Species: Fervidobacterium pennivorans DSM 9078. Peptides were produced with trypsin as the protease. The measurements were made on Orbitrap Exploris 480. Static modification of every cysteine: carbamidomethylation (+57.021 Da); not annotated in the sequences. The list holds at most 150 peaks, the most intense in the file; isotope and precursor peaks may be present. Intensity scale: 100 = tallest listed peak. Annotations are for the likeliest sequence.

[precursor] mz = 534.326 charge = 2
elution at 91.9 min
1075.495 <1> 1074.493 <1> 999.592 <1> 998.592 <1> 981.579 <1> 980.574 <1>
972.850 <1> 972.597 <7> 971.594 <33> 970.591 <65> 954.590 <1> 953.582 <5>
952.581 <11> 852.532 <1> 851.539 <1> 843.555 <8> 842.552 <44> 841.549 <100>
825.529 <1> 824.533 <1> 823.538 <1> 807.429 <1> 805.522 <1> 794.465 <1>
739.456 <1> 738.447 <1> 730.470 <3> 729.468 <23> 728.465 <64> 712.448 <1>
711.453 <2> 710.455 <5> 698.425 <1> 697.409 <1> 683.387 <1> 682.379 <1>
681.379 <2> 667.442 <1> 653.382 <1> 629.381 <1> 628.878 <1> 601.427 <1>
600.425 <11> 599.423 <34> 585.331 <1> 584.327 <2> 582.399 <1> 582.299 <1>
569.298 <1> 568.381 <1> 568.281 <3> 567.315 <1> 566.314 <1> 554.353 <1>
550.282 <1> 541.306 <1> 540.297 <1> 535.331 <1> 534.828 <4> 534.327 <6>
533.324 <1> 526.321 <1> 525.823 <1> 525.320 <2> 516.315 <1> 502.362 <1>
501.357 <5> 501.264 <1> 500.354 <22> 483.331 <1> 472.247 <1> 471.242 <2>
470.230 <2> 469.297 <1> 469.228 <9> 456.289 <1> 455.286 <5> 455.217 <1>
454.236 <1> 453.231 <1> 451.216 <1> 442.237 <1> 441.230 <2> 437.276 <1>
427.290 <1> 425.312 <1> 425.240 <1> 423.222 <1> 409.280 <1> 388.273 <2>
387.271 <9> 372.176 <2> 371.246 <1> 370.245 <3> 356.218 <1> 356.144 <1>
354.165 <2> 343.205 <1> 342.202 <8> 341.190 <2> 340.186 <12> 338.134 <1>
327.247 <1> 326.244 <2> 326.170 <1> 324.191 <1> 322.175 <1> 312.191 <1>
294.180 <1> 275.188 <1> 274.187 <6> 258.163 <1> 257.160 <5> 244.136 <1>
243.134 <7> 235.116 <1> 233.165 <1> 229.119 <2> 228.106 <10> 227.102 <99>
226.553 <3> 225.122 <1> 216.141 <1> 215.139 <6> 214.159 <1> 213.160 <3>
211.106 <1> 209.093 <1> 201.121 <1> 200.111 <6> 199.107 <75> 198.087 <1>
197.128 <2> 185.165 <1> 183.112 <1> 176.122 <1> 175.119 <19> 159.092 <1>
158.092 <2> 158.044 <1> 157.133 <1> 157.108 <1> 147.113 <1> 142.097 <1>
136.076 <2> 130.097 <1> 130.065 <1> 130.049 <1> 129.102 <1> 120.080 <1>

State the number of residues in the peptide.
Residues: 9.

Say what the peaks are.
y1+ +R at 175.119, y2+ +V at 274.187, y3+ +I at 387.271, y4+ +L at 500.354, y5+ +V at 599.423, y6+ +E at 728.465, y7+ +I at 841.549, y8+ +E at 970.591, b2+ +PE at 227.102, b3+ +I at 340.186, b4+ +E at 469.228, b6+ +VL at 681.379, b7+ +I at 794.465, y1-H2O+ at 157.108, y1-NH3+ at 158.092, y2-NH3+ at 257.160, y3-NH3+ at 370.245, y4-NH3+ at 483.331, y5-NH3+ at 582.399, y6-H2O+ at 710.455, y7-H2O+ at 823.538, y8-H2O+ at 952.581, b2-H2O+ at 209.093, b3-H2O+ at 322.175, b4-H2O+ at 451.216, b5-H2O+ at 550.282, a2+ at 199.107, a3+ at 312.191, a6+ at 653.382, parent-H2O++ at 525.320, parent++ at 534.327, internal VL-CO at 185.165, internal EV-CO at 201.121, internal EV-H2O at 211.106, internal VL at 213.160, internal EI-CO at 215.139, internal EI-H2O at 225.122, internal EV at 229.119, internal EI at 243.134, internal IEV-H2O at 324.191, internal VLI at 326.244, internal IEV at 342.202, internal EIE-H2O at 354.165, internal EIE at 372.176, internal VLIV at 425.312, internal IEVL at 455.286, internal EIEV at 471.242, y1+ isotope at 176.122, a2+ isotope at 200.111, internal EI-CO isotope at 216.141, b2+ isotope at 228.106, internal EI isotope at 244.136, y2-NH3+ isotope at 258.163, y2+ isotope at 275.188, internal VLI isotope at 327.247, b3+ isotope at 341.190, internal IEV isotope at 343.205, y3-NH3+ isotope at 371.246, y3+ isotope at 388.273, internal IEVL isotope at 456.289, b4+ isotope at 470.230, internal EIEV isotope at 472.247, y4+ isotope at 501.357, y4+ 2nd isotope at 502.362, parent-H2O++ isotope at 525.823, parent-H2O++ 2nd isotope at 526.321, parent++ isotope at 534.828, parent++ 2nd isotope at 535.331, y5+ isotope at 600.425, y5+ 2nd isotope at 601.427, b6+ isotope at 682.379, b6+ 2nd isotope at 683.387, y6-H2O+ isotope at 711.453, y6+ isotope at 729.468, y6+ 2nd isotope at 730.470, y7+ isotope at 842.552, y7+ 2nd isotope at 843.555, y8-H2O+ isotope at 953.582, y8-H2O+ 2nd isotope at 954.590, y8+ isotope at 971.594, y8+ 2nd isotope at 972.597

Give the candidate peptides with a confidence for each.
PEIEVLIVR [very strong]

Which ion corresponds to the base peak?
The annotation at m/z 841.549 is y7+, which stands for the last 7 residues (IEVLIVR), charge 1+.